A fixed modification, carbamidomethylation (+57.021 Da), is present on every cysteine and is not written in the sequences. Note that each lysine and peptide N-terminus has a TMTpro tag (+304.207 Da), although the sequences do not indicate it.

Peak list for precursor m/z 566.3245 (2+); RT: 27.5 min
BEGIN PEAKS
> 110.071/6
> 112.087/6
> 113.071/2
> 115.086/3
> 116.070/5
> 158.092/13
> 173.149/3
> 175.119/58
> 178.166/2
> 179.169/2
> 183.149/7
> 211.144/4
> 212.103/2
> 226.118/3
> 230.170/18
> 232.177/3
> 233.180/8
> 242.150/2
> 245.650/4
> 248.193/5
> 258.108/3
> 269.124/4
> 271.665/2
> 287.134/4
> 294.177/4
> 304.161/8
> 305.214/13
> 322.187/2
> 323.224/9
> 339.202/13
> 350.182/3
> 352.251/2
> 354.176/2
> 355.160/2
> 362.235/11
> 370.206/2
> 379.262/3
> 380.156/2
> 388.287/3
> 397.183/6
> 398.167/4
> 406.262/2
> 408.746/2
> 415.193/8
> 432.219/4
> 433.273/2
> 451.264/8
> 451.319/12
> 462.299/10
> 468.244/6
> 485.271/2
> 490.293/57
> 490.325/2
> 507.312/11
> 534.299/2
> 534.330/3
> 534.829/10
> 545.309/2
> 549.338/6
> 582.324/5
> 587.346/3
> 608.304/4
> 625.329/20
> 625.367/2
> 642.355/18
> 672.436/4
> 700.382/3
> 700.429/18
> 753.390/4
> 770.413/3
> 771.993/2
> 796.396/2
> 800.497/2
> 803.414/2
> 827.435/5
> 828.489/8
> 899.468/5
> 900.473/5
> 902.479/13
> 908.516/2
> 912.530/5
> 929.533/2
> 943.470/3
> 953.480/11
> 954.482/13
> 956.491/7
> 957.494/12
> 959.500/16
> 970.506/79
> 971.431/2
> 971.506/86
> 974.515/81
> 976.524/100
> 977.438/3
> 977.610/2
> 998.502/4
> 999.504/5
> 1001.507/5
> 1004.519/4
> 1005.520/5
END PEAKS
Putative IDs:
#1 GQPLQER (0.99)
Molecular formula: C42[13C]7H83N13[15N]2O15
Calculated mass: 1130.6369 Da
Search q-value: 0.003
From protein: Apolipoprotein E (APOE, P02649)
Position in protein: 218-224
Measured neutral mass: 1130.634 Da
Fragment matches: 175.119 y1, 304.161 y2, 432.219 y3, 642.355 y5, 770.413 y6, 362.235 b1, 490.293 b2, 587.346 b3, 700.429 b4, 828.489 b5, 158.092 y1-NH3, 287.134 y2-NH3, 415.193 y3-NH3, 625.329 y5-NH3, 753.390 y6-NH3, 462.299 a2, 672.436 a4, 800.497 a5, 339.202 internal QPL, 468.244 internal PLQE, 112.087 immonium R-NH3, 305.214 whole tag

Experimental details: Species: Homo sapiens. Digestion protease: trypsin. For these measurements the instrument was Orbitrap Exploris 480 and fragmentation was done by HCD.